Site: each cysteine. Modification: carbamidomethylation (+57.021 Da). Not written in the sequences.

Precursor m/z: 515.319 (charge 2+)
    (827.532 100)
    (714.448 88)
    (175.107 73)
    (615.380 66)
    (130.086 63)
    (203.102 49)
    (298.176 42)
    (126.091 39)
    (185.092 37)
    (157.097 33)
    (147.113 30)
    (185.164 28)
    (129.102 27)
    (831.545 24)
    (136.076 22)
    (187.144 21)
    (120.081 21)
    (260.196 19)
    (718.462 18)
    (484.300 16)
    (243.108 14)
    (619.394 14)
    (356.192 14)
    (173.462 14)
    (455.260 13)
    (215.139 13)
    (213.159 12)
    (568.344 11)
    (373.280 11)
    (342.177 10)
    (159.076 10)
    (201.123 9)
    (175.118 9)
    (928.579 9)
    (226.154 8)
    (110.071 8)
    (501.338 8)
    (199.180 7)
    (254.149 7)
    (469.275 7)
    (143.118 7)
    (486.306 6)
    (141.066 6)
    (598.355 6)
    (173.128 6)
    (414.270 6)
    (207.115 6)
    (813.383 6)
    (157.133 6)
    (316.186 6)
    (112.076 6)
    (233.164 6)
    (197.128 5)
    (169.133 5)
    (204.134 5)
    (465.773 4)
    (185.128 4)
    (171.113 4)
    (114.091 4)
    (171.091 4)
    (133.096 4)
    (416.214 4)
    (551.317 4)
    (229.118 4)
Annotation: y1 (147.11), y2 (260.20), y3 (373.28), y4 (501.34), y5 (615.38), y6 (714.45), y7 (827.53), y7(2+) (414.27), y8 (928.58), b2 (203.10), b3 (316.19), y1-H2O (129.10), y1-NH3 (130.09), y5-NH3 (598.36), b2-H2O (185.09), b3-H2O (298.18), a2 (175.11), internal LV-CO (185.16), internal TL-CO (187.14), internal TL-H2O (197.13), internal LV (213.16), internal TL (215.14), internal NQ (243.11), internal VNQ (342.18), internal NQL (356.19), internal LVNQ (455.26), internal NQLL (469.28)
Ranked matches:
1. TTLVNQLLK: 99%
PTMs: none | Elemental formula: C46H84N12O14 | Monoisotopic mass: 1028.6230 Da | Neutral mass: 1028.623 Da | Order not shown by the fragments: none

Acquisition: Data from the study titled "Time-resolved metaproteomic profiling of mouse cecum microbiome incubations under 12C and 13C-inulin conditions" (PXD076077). Digestion: trypsin. For these measurements the instrument was Orbitrap Fusion and fragmentation was done by HCD.